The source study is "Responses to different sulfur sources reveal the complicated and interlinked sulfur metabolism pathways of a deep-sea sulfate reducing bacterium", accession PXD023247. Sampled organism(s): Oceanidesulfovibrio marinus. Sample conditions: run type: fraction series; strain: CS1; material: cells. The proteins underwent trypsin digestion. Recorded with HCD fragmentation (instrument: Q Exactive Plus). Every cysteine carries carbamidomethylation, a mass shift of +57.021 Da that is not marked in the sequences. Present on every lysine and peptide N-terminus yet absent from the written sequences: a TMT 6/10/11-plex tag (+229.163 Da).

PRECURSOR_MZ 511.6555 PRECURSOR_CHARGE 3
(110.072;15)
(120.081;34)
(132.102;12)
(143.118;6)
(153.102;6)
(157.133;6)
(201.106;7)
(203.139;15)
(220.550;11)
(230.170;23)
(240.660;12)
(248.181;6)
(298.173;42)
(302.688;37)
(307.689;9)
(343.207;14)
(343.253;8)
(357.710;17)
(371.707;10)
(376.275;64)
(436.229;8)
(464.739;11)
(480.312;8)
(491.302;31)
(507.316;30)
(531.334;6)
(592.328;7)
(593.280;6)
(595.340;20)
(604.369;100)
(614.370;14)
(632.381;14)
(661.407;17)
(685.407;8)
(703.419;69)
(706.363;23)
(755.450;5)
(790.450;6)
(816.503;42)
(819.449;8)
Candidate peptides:
#1 TTVTALLPMK	99%
PTMs: only the fixed ones | Cleavages seen: 7 of 9 | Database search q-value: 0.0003 | Neutral mass: 1531.945 Da | Stretches of unproven order: T1-V3
Annotation:
230.170,cleaved tag
302.688,y3^2
376.275,y1
507.316,y2
531.334,b3
604.369,y3
614.370,b4-18
632.381,b4
685.407,b5-18
703.419,b5
816.503,b6